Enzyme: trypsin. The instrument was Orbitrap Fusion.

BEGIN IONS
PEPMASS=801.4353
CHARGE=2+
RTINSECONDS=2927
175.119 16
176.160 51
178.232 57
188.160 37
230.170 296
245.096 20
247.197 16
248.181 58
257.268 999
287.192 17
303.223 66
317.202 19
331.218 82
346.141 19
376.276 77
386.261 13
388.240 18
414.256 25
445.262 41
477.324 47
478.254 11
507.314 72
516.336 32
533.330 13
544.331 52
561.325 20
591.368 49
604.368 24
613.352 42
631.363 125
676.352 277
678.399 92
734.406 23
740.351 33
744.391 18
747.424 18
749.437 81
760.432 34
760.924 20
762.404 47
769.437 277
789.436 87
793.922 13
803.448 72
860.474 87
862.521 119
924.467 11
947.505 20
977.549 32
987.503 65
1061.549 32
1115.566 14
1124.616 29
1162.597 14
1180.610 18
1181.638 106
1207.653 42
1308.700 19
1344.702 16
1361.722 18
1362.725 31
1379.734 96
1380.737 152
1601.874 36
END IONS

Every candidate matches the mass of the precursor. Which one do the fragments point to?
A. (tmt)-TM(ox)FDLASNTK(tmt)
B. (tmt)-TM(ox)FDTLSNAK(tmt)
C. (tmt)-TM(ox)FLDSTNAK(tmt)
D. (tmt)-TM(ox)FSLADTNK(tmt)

Choice A ((tmt)-TM(ox)FDLASNTK(tmt)). Per candidate, the matched b and y ions number 12 for A, 7 for B, 6 for C and 6 for D.

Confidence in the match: 99%
Explained peaks: 230.17 -> whole tag; 676.35 -> b4-CH4SO; 769.44 -> prec-CH4SO(2+); 862.52 -> y6; 678.40 -> y4; 789.44 -> b5-CH4SO; 860.47 -> b6-CH4SO; 331.22 -> b1; 749.44 -> y5; 376.28 -> y1; 303.22 -> a1; 591.37 -> y3; 477.32 -> y2; 1207.65 -> y9-CH4SO; 1601.87 -> prec; 740.35 -> b4; 1061.55 -> b8-CH4SO; 977.55 -> y7; 1124.62 -> y8; 414.26 -> b2-CH4SO; 561.33 -> b3-CH4SO; 947.51 -> b7-CH4SO; 1162.60 -> b9-CH4SO; 924.47 -> b6; 478.25 -> b2